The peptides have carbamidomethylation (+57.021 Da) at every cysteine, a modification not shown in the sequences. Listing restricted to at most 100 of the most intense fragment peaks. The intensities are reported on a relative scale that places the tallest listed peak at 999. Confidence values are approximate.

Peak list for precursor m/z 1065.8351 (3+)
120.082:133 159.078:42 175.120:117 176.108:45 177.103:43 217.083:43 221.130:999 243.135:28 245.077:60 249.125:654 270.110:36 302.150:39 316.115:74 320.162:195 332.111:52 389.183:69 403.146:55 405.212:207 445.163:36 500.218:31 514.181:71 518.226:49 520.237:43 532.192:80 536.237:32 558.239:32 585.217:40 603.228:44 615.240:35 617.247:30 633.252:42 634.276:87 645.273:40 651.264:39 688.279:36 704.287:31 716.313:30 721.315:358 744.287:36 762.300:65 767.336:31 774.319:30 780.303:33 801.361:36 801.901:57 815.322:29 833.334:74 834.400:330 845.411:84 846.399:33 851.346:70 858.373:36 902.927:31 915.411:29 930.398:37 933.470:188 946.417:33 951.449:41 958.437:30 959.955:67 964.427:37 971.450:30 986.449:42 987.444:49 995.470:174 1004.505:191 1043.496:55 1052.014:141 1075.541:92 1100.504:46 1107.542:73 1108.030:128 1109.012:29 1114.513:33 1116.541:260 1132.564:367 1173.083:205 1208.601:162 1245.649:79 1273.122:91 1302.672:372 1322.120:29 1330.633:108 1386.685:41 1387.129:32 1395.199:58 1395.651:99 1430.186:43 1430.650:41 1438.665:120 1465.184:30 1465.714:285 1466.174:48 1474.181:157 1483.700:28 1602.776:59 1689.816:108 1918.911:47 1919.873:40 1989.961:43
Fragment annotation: 120.082 F immonium | 159.078 int(AS) | 175.120 y1 | 217.083 int(SE) | 221.130 a2 | 243.135 int(IE) | 245.077 int(ED) | 249.125 b2 | 302.150 b3-H2O | 316.115 int(DEA) | 320.162 b3 | 332.111 int(SED) | 389.183 b4-H2O | 403.146 int(ASED) | 405.212 y3 | 518.226 b5-H2O | 520.237 y4 | 536.237 b5 | 617.247 y5-NH3 | 633.252 b6-H2O | 634.276 y5 | 651.264 b6 | 704.287 y6-NH3 | 721.315 y6 | 762.300 b7-H2O | 780.303 b7 | 801.901 y15(2+) | 833.334 b8-H2O | 834.400 y7 | 845.411 y16(2+) | 851.346 b8 | 902.927 y17(2+) | 933.470 y8 | 946.417 b9-H2O | 951.449 y18-NH3(2+) | 959.955 y18(2+) | 964.427 b9 | 995.470 y19(2+) | 1004.505 y9 | 1043.496 y20-NH3(2+) | 1052.014 y20(2+) | 1075.541 y10 | 1107.542 y21-H2O(2+) | 1108.030 y21-NH3(2+) | 1116.541 y21(2+) | 1132.564 y11 | 1173.083 y22(2+) | 1208.601 y23(2+) | 1245.649 y12 | 1273.122 y24(2+) | 1302.672 y13 | 1322.120 y25-NH3(2+) | 1330.633 y25(2+) | 1387.129 b27-H2O(2+) | 1438.665 y27(2+) | 1465.184 y28-H2O(2+) | 1474.181 y28(2+) | 1602.776 y15 | 1689.816 y16 | 1918.911 y18 | 1989.961 y19
Match: TFASEDEAIELANDSHYGLGAAVISNDTER (0.99)
Modified residues: none
Chemical formula: C135H207N37O53
Theoretical neutral mass: 3194.4640 Da
Precursor error: +6.1 ppm
Protein: Aminoaldehyde dehydrogenase ALDH10A8, chloroplastic (ALDH10A8, Q9S795)
Location: 403-432
Order taken from the database: T1-F2, S4-E5, H16-Y17, T28-E29

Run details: The specimen is from Arabidopsis thaliana. Sample conditions: strain: Col-0; genotype: wild type; material: seedlings (cotyledons); treatment: lincomycin; time: 6 days after sowing; extract: soluble protein fraction. Enzymatic digestion was performed using trypsin. MS instrument: Q Exactive.